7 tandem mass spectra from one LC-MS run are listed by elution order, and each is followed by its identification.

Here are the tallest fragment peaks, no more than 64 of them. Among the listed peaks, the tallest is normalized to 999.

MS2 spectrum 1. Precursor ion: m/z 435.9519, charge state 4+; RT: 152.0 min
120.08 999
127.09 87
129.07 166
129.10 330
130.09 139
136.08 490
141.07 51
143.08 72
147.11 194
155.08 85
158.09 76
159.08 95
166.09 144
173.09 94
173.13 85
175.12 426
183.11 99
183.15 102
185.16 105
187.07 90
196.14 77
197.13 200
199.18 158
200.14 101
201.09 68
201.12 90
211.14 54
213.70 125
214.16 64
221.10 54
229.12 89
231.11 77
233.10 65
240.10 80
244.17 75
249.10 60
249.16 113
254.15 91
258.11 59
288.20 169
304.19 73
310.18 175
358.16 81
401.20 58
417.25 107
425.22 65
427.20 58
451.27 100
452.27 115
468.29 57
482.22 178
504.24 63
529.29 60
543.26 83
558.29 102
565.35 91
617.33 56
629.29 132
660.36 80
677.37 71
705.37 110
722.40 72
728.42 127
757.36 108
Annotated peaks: 120.08 -> F immonium | 158.09 -> y(1)-NH3 | 175.12 -> y(1) | 240.10 -> b(2)-H2O | 258.11 -> b(2) | 288.20 -> y(2) | 358.16 -> y(5)++ | 417.25 -> y(3) | 504.24 -> internal FLQD
Possible identities:
1. EQQHFLQDC(cm)HELR, probability 90%
Error: +5.7 ppm
Matched intensity: 26%
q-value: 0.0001
From protein: Spectrin beta chain (SPTBN2, A0A8I3WMR6)
Observed mass: 1739.778 Da

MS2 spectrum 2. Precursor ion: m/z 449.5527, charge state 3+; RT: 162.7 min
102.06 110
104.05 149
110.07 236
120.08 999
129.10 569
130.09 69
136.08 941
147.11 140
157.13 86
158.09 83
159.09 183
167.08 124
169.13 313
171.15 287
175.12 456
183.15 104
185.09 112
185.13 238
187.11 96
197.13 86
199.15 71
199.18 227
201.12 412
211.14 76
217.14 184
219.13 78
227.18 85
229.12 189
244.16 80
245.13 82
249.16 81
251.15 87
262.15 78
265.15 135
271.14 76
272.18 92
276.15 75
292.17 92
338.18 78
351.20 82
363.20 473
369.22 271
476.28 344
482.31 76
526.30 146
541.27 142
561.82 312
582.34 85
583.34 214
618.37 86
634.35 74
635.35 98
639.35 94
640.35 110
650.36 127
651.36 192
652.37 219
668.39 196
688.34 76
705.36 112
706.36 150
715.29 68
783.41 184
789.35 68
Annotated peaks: 102.06 -> E immonium | 104.05 -> M immonium | 110.07 -> H immonium | 171.15 -> a(2) | 199.15 -> b(2) | 276.15 -> y(2) | 789.35 -> y(7)
Possible identities:
1. VVDLMSHMASKE, probability 90%
Error: -0.5 ppm
Matched intensity: 9%
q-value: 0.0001
Observed mass: 1345.636 Da
Probably mixed in: KLDSGGFYITSR, 3+, precursor 448.57. Ions: 175.12 -> y(1) | 262.15 -> y(2) | 363.20 -> y(3) | 476.28 -> y(4) | 639.35 -> y(5) | 705.36 -> b(7)

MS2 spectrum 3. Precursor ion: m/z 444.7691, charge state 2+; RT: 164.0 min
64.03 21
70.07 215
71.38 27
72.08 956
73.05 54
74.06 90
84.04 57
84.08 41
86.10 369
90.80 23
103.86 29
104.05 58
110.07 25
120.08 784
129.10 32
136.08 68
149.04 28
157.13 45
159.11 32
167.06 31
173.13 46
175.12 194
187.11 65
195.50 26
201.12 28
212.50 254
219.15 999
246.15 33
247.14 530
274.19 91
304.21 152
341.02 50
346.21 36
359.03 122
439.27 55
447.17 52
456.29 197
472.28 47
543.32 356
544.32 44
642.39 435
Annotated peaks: 70.07 -> P immonium | 72.08 -> V immonium | 86.10 -> L/I immonium | 120.08 -> F immonium | 159.11 -> internal VS-CO | 175.12 -> y(1) | 187.11 -> internal VS | 219.15 -> a(2) | 246.15 -> y(2) | 247.14 -> b(2) | 346.21 -> b(3) | 439.27 -> y(4)-NH3 | 456.29 -> y(4) | 543.32 -> y(5) | 642.39 -> y(6)
Possible identities:
1. VFVSPLAR, probability 98%
Error: +0.9 ppm
Matched intensity: 77%
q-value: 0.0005
From protein: Acetyltransferase component of pyruvate dehydrogenase complex (DLAT, U3CZZ0)
Observed mass: 887.524 Da

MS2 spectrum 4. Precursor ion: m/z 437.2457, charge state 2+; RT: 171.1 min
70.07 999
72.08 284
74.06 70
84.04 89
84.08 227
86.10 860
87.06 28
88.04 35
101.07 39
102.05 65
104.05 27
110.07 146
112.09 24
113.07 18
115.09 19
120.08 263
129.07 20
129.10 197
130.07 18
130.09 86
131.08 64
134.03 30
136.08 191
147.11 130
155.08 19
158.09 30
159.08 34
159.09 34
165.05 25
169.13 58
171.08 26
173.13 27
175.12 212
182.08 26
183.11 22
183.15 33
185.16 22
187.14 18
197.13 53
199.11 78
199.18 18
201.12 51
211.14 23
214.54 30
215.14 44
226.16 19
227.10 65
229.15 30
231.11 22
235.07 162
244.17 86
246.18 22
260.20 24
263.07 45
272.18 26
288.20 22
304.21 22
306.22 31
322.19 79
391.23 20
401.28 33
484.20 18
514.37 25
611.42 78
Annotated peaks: 70.07 -> P immonium | 74.06 -> a(1) | 86.10 -> L/I immonium | 112.09 -> R-NH3 immonium | 158.09 -> y(1)-NH3 | 175.12 -> y(1) | 183.15 -> internal PL-CO | 211.14 -> internal PL | 235.07 -> a(2) | 263.07 -> b(2) | 288.20 -> y(2) | 306.22 -> y(5)++ | 401.28 -> y(3) | 514.37 -> y(4) | 611.42 -> y(5)
Possible identities:
1. TC(cm)PLLLR, probability 98%
Error: -2.4 ppm
Matched intensity: 47%
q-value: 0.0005
Observed mass: 872.477 Da

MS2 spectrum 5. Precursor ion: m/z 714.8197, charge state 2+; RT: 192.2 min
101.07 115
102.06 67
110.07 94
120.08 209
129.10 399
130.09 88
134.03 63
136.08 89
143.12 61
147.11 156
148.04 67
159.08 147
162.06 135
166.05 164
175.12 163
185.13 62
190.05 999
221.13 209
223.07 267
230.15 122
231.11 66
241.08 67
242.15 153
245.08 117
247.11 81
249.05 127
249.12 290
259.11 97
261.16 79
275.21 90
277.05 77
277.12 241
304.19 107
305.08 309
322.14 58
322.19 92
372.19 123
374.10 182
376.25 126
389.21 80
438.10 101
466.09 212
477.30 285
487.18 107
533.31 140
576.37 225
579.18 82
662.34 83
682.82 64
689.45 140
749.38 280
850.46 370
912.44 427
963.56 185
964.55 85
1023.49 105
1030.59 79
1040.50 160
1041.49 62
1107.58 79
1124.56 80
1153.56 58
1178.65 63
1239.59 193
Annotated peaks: 129.10 -> y(1)-H2O | 130.09 -> y(1)-NH3 | 147.11 -> y(1) | 162.06 -> a(1) | 190.05 -> b(1) | 241.08 -> b(2)-CH4SO | 275.21 -> y(2) | 305.08 -> b(2) | 376.25 -> y(3) | 438.10 -> a(3) | 466.09 -> b(3) | 477.30 -> y(4) | 576.37 -> y(5) | 579.18 -> b(4) | 682.82 -> prec-CH4SO++ | 689.45 -> y(6) | 850.46 -> y(7) | 963.56 -> y(8) | 1124.56 -> y(9) | 1239.59 -> y(10)
Possible identities:
1. (ac)-M(ox)DC(cm)LC(cm)IVTTKK, probability 90%
Error: -6.8 ppm
Matched intensity: 43%
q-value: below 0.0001
Observed mass: 1427.625 Da
Probably mixed in: EFLQYSEGTLSR, 2+, precursor 715.35. Ions: 175.12 -> y(1) | 277.12 -> b(2) | 533.31 -> y(5) | 662.34 -> y(6) | 749.38 -> y(7) | 912.44 -> y(8) | 1040.50 -> y(9)

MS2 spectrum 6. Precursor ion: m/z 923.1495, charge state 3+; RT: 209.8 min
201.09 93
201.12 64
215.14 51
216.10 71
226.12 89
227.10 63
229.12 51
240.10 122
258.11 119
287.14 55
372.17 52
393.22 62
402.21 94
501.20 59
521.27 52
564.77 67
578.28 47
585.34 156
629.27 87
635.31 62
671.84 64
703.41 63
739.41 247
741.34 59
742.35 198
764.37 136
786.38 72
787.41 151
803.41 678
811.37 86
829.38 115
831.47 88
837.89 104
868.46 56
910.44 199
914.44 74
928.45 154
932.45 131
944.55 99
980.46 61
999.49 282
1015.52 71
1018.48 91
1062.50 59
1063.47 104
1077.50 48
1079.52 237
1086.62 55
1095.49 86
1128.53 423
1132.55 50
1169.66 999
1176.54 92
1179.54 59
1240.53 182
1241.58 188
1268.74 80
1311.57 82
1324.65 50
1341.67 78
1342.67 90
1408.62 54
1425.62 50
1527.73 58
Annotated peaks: 240.10 -> b(2)-H2O | 258.11 -> b(2) | 585.34 -> y(10)++ | 703.41 -> y(6) | 741.34 -> b(6) | 831.47 -> y(7) | 944.55 -> y(8) | 1062.50 -> b(9)-H2O | 1169.66 -> y(10) | 1268.74 -> y(11)
Possible identities:
1. EQPEKEPELQQYVPQLQSNTILR, probability 90%
Error: +2.8 ppm
Matched intensity: 23%
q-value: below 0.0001
From protein: Eukaryotic translation initiation factor 3 subunit A (EIF3A, F7F9K3)
Observed mass: 2766.427 Da
Probably mixed in: AYHEQLSVAEITNAC(cm)FEPANQM(ox)VK, 3+, precursor 923.09. Ions: 372.17 -> b(3) | 393.22 -> y(3) | 521.27 -> y(4) | 629.27 -> b(5) | 742.35 -> b(6) | 803.41 -> y(7) | 829.38 -> b(7) | 928.45 -> b(8) | 932.45 -> y(8) | 999.49 -> b(9) | 1079.52 -> y(9) | 1128.53 -> b(10) | 1240.53 -> y(10) | 1311.57 -> y(11) | 1342.67 -> b(12) | 1425.62 -> y(12)

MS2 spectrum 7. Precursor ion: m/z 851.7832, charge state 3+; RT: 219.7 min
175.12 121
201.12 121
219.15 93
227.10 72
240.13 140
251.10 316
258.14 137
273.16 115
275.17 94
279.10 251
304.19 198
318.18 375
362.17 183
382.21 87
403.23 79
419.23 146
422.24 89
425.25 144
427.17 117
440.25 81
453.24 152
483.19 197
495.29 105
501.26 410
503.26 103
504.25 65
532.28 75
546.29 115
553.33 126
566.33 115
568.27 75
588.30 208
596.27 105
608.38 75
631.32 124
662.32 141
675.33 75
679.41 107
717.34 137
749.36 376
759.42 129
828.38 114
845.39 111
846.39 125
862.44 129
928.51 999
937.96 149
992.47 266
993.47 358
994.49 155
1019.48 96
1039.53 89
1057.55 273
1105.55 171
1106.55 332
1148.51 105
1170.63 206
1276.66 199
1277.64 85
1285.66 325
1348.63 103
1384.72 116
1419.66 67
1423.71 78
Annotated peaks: 175.12 -> y(1) | 425.25 -> a(6) | 453.24 -> b(6) | 566.33 -> b(7) | 631.32 -> y(10)++ | 679.41 -> b(8) | 937.96 -> y(17)++ | 994.49 -> y(18)++ | 1019.48 -> y(8) | 1148.51 -> y(9) | 1348.63 -> y(11) | 1419.66 -> y(12)
Possible identities:
1. APGGGLILPGSLTASLEC(cm)VKEETPR, probability 90%
Error: +4.8 ppm
Matched intensity: 14%
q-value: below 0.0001
From protein: APC membrane recruitment protein 2 (AMER2, U3CN57)
Observed mass: 2552.328 Da

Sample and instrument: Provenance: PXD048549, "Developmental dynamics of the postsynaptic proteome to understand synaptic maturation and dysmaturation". Organisms in this study: Callithrix jacchus and Mus musculus. Postsynaptic density purified by differential and sucrose gradient centrifugation; reduction, carboxymethylation, desalting, trypsin digestion; nano-LC C18 250 min gradient on Q Exactive HF-X, positive mode, top-10 data-dependent acquisition, label-free quantification. The sample: health: normal; time: adult; extract: postsynaptic density fraction. The protease here was trypsin. The fragmentation method was HCD, and the measurements were made on Q Exactive HF-X.